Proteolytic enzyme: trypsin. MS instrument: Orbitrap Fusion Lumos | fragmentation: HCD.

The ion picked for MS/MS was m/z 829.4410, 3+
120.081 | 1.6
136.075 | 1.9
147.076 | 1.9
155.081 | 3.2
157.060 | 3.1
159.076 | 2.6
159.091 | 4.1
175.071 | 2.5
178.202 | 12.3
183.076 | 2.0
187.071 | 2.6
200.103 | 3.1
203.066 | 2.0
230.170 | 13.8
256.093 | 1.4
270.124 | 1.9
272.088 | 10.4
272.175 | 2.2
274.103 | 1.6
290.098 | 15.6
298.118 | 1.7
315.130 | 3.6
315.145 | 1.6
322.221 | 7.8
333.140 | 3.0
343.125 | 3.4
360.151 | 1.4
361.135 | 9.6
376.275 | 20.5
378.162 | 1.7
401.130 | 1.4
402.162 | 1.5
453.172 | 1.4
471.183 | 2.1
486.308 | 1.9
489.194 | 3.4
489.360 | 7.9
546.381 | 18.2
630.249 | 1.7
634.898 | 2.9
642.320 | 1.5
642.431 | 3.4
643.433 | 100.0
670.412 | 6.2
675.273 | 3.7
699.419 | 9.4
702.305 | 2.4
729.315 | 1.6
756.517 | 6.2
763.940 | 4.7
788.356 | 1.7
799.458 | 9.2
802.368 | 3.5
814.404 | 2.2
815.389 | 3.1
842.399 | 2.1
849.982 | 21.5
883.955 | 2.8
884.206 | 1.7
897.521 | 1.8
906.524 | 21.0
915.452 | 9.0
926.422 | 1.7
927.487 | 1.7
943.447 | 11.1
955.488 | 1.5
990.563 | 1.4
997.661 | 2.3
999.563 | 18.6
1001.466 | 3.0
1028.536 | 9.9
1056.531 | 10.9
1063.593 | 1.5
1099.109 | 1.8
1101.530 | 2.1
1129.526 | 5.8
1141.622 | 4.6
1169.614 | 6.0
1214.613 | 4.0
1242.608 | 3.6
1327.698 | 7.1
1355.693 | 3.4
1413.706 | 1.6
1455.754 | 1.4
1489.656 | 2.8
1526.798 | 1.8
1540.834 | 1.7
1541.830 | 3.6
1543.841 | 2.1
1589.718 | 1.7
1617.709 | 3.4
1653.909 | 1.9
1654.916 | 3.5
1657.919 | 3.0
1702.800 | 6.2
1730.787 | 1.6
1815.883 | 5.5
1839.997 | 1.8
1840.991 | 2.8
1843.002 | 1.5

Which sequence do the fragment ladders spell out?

The neutral mass is 2485.301 Da for the 3+ precursor at m/z 829.4410.

The y series goes from the C-terminus, and its starting value is water plus a proton (19.018):
y1 376.275: +357.257 = K(+229.16)
y2 489.360: +113.085 = L/I
y3 546.381: +57.021 = G
y4 643.433: +97.052 = P
y5 756.517: +113.084 = L/I
y7 997.661: +241.144 = a gap that may be L/I + Q (this step gives no order)
Between the last y ion and the whole peptide (MH+): 1488.65 = a gap, left open

b series from the N-terminal end, starting value H+ (1.007):
b2 175.071: +174.064 = a mass that would fit S + S
b3 290.098: +115.027 = D
b4 361.135: +71.037 = A
b5 489.194: +128.059 = Q
b6 675.273: +186.079 = W
b7 788.356: +113.083 = L/I
b(n) 1489.656: +701.300 = a gap, left open
b(n) 1617.709: +128.053 = Q
b(n) 1730.787: +113.078 = L/I

What the steps support is [174.064 Da]DAQWL[701.300 Da]QLLPGLK[TMT6plex]; they leave the rest open. I and L are not distinguished.

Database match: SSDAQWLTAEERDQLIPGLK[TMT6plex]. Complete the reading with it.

SS weighs 174.064, for the gap of 174.064.
TAEERD weighs 701.298, for the gap of 701.300.
The peptide's calculated mass is 2485.302 Da.

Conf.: 0.99
Ion assignments: {"147.076": "a2", "155.081": "internal-PG", "157.060": "b2-H2O", "159.076": "internal-DA-CO", "159.091": "immonium W", "175.071": "b2", "187.071": "internal-DA", "200.103": "internal-AQ", "203.066": "internal-SD", "230.170": "intact tag", "256.093": "internal-SDA-H2O", "272.088": "b3-H2O", "274.103": "internal-SDA", "290.098": "b3", "315.130": "internal-DAQ", "315.145": "internal-QW", "322.221": "y4++", "333.140": "a4", "343.125": "b4-H2O", "361.135": "b4", "376.275": "y1", "402.162": "internal-SDAQ", "471.183": "b5-H2O", "489.194": "b5", "489.360": "y2", "546.381": "y3", "634.898": "y9++", "643.433": "y4", "675.273": "b6", "699.419": "y10++", "756.517": "y5", "763.940": "y11++", "788.356": "b7", "799.458": "y12++", "849.982": "y13++", "897.521": "y14-H2O++", "906.524": "y14++", "990.563": "y15-H2O++", "997.661": "y7", "999.563": "y15++", "1063.593": "y16++", "1099.109": "y17++", "1489.656": "b13", "1589.718": "a14", "1617.709": "b14", "1702.800": "a15", "1730.787": "b15"}